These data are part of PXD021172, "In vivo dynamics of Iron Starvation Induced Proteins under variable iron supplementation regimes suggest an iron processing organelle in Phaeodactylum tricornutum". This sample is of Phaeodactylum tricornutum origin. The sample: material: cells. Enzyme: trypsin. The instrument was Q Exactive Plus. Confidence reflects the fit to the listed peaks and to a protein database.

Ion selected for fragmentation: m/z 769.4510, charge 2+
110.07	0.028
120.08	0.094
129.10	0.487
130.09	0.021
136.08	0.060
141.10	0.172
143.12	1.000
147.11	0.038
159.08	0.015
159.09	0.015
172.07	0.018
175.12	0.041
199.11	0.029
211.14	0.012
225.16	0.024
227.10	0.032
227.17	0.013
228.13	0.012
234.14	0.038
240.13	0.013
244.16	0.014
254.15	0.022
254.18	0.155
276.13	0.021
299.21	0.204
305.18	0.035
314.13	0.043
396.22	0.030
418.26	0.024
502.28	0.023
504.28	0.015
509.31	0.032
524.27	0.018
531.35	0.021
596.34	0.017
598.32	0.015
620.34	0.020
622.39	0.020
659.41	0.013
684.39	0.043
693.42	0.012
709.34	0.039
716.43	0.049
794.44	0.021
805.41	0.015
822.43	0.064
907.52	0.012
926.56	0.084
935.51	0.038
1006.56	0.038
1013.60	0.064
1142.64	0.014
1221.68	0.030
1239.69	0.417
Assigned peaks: y1 147.11, y2 234.14, y3 305.18, y4 418.26, y5 531.35, y6 659.41, y7 716.43, y9 926.56, y10 1013.60, y11 1142.64, y12 1239.69, y12 2+ 620.34, y13 2+ 684.39, b2 299.21, b9 2+ 504.28, y1-H2O 129.10, y1-NH3 130.09, y12-H2O 1221.68, a1 143.12, int. AS 159.08, int. PE-CO 199.11, int. PL 211.14, int. PE 227.10, int. LL 227.17, int. PES 314.13, int. PLGQ 396.22, int. PLGQL 509.31, int. PESPL 524.27, int. PLGQLL 622.39
Interpretation: (cam)-IKPESPLGQLLASK
Chance of being right: 85%
Formula: C69H120N18O21
Calculated monoisotopic mass: 1536.8875 Da
Precursor error: -0.1 ppm
Share of listed intensity explained: 74%
Backbone bonds with an ion: 12 of 13
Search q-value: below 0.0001
Precursor neutral mass: 1536.887 Da